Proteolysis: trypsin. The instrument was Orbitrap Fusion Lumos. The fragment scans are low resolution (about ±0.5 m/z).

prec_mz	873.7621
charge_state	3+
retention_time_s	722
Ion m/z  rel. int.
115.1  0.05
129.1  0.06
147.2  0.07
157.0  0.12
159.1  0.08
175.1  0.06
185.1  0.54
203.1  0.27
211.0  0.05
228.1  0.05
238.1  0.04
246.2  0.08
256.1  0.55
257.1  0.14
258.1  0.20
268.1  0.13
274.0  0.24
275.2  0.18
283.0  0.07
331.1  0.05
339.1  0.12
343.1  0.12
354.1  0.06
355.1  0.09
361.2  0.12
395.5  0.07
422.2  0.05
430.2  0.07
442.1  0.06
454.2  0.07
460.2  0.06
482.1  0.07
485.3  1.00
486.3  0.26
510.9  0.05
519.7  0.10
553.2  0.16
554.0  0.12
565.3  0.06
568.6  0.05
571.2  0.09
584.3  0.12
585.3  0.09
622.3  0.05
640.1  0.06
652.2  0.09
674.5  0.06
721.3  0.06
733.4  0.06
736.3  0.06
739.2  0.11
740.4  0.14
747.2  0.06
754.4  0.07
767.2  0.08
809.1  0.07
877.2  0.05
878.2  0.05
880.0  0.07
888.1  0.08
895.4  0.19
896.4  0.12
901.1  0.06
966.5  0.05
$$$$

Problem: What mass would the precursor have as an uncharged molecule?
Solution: 2618.264 Da, calculated as (m/z − 1.00728) × 3.

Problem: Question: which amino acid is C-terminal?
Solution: K = lysine.

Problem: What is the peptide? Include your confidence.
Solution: DSASPSTSSFC[Carbamidomethyl]LGVSVAASSHVPIQK
Certainty: 99%

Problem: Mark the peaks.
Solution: [(129.1, "y1-H2O"), (147.2, "y1"), (175.1, "a2"), (185.1, "b2-H2O"), (203.1, "b2"), (246.2, "a3"), (256.1, "b3-H2O"), (258.1, "y2-NH3"), (274.0, "b3"), (275.2, "y2"), (343.1, "b4-H2O"), (361.2, "b4"), (430.2, "a5"), (485.3, "y4"), (486.3, "y4 13C"), (584.3, "y5"), (966.5, "y9")]

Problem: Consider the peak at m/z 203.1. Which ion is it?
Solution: The peak at m/z 203.1 belongs to b2, i.e. the first 2 residues (DS), charge 1+.

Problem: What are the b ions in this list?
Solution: b2, b3 and b4.